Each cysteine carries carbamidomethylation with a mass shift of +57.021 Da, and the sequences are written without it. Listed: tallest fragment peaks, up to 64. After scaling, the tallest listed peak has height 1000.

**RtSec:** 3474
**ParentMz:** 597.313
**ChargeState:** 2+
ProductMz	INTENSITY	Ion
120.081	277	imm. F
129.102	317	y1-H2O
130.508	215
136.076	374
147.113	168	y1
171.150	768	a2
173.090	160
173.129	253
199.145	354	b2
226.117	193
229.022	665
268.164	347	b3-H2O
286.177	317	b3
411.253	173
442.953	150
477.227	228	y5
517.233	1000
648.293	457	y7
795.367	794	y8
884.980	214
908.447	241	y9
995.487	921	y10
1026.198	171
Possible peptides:
- VVSIFGNTGDGK, probability 0.99
PTMs: none; Intensity explained: 59%; Backbone bonds with an ion: 6 of 11; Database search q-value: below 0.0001; Protein match: Zinc finger FYVE domain-containing protein 1 (ZFYVE1, Q9HBF4); Residues: 182-193; Species: Homo sapiens

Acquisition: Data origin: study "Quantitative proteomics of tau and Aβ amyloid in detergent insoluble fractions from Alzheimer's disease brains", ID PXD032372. The sample was prepared from Homo sapiens. The sample: material: frontal cortex; clinical group: Alzheimer's disease. The peptides result from digestion with trypsin. Acquired on Orbitrap Eclipse with HCD.